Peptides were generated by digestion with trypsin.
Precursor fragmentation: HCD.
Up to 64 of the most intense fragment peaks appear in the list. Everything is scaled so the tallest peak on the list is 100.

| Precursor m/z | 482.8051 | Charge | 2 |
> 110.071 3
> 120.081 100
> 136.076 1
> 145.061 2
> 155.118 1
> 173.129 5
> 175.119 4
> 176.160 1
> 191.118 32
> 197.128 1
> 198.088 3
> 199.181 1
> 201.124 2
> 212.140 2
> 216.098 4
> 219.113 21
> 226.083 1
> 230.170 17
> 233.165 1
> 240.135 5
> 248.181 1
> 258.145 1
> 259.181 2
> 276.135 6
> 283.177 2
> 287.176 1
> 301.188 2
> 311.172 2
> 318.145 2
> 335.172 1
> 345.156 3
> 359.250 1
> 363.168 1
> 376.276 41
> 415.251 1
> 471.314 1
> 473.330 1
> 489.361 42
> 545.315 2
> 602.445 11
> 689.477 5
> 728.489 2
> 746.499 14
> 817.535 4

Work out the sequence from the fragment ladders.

Converting the precursor at m/z 482.8051 (2+) to neutral mass gives 963.596 Da.

y series, C-terminal residue first, counted from water plus a proton (19.018):
y1 376.276: +357.258 = K(+229.16)
y2 489.361: +113.085 = L/I
y3 602.445: +113.084 = L/I
y4 689.477: +87.032 = S
y5 746.499: +57.022 = G
y6 817.535: +71.036 = A
Step from the last y ion to MH+: 147.07 = F

With a proton (1.007) as the starting point, the b ladder from the N-terminus reads:
b2 219.113: +218.106 = maybe A + F; order not shown
b3 276.135: +57.022 = G
b4 363.168: +87.033 = S
Remaining mass between the last b ion and MH+ - H2O: 583.42 = an unresolved gap

The matching sequence is FAGSLLK[TMT6plex], which has a calculated mass of 963.596 Da. Telling L from I takes more than these masses.

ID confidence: 0.99
Ions assigned: 120.081: imm(F), 145.061: internal GS, 173.129: internal SL-CO, 191.118: a2, 198.088: internal AGS-H2O, 201.124: internal SL, 216.098: internal AGS, 219.113: b2, 230.170: whole tag, 240.135: internal GSL-H2O, 258.145: internal GSL, 276.135: b3, 335.172: a4, 345.156: b4-H2O, 359.250: y1-NH3, 363.168: b4, 376.276: y1, 489.361: y2, 602.445: y3, 689.477: y4, 728.489: y5-H2O, 746.499: y5, 817.535: y6